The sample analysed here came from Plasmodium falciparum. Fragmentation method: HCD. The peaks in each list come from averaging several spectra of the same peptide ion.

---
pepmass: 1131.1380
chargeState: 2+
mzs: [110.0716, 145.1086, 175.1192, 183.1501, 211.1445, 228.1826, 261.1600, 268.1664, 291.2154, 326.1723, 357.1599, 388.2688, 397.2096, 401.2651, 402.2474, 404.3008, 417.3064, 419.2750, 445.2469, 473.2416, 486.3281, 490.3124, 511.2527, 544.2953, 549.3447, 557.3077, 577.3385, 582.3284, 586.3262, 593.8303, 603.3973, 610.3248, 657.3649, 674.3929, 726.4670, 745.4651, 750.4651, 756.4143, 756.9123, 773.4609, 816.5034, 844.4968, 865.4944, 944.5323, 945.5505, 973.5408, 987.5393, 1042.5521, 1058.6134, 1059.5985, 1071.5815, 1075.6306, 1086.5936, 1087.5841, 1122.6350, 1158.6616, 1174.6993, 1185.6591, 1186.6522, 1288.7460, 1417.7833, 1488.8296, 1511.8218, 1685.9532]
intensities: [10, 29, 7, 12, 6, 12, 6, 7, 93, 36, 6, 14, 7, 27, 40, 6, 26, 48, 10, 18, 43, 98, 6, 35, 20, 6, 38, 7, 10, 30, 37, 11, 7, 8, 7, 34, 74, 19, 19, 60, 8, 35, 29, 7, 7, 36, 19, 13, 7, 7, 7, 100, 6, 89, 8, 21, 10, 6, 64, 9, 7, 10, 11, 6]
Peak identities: 145.1086 is tag ion, 183.1501 is int(PI-CO), 211.1445 is int(PI), 261.1600 is int(FL), 268.1664 is int(PVA), 291.2154 is y1, 326.1723 is int(PID), 357.1599 is int(C(cam)PV), 397.2096 is int(PVAE), 401.2651 is y2-H2O, 402.2474 is y2-NH3, 417.3064 is b1, 419.2750 is y2, 473.2416 is int(PIDF), 490.3124 is y3, 511.2527 is int(PVAEN), 549.3447 is a2, 577.3385 is b2, 586.3262 is int(PIDFL), 593.8303 is b8(2+), 603.3973 is y4, 610.3248 is int(PVAENV), 657.3649 is b3-NH3, 674.3929 is b3, 745.4651 is a4, 750.4651 is y5, 756.4143 is b11(2+), 756.9123 is b11(2+) 13C, 773.4609 is b4, 816.5034 is a5, 844.4968 is b5, 865.4944 is y6, 945.5505 is a6, 973.5408 is b6, 1058.6134 is y8-NH3, 1059.5985 is a7, 1075.6306 is y8, 1087.5841 is b7, 1122.6350 is prec-NH3(2+), 1158.6616 is a8, 1174.6993 is y9, 1186.6522 is b8, 1288.7460 is y10, 1417.7833 is y11, 1488.8296 is y12, 1511.8218 is b11
Candidate: (itraq4)-K(itraq4)C(cam)PVAENVPIDFLAQK(itraq4) [almost certain]
Modifications: an iTRAQ 4-plex tag on the N-terminus, an iTRAQ 4-plex tag on K1, carbamidomethylation on C2 and an iTRAQ 4-plex tag on K16; Molecular formula: C94[13C]9H169N24[15N]3O27S; Share of listed intensity explained: 85%; Bond coverage: 14 of 15